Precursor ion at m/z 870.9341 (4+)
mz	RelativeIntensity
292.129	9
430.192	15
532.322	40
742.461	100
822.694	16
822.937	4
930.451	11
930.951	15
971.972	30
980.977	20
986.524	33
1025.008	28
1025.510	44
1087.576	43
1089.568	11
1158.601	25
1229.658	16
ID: ADKDPEDALQSLKDFSVTYQAATDEPLPLFR (probable)
Modifications: none | Elemental formula: C155H238N38O53 | Precursor error: -0.7 ppm | Intensity explained: 78% | Protein's organism: Pseudomonas putida | Observed mass: 3479.707 Da | Order taken from the database: A1-D4, P5-V17, Y19-Q20, D24-E25, P26-L27, P28-R31
Peak assignments:
| m/z | ion |
|---|---|
| 532.32 | y(4)+ |
| 742.46 | y(6)+ |
| 986.52 | y(8)+ |
| 1087.58 | y(9)+ |
| 1158.60 | y(10)+ |
| 1229.66 | y(11)+ |
| 430.19 | b(4)+ |
| 930.45 | b(17)++ |
| 980.98 | b(18)++ |
| 971.97 | b(18)-H2O++ |
| 292.13 | internal YQ |
| 930.95 | b(17)++ isotope |

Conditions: Sample species: Pseudomonas putida KT2440. Experimental condition: strain: PaW85 (KT2440 isogenic); material: whole cells; genotype: rluA deletion; medium: M9 glucose + casamino acids; time: mid-log phase. Digestion enzyme: trypsin. Acquired on LTQ Orbitrap XL.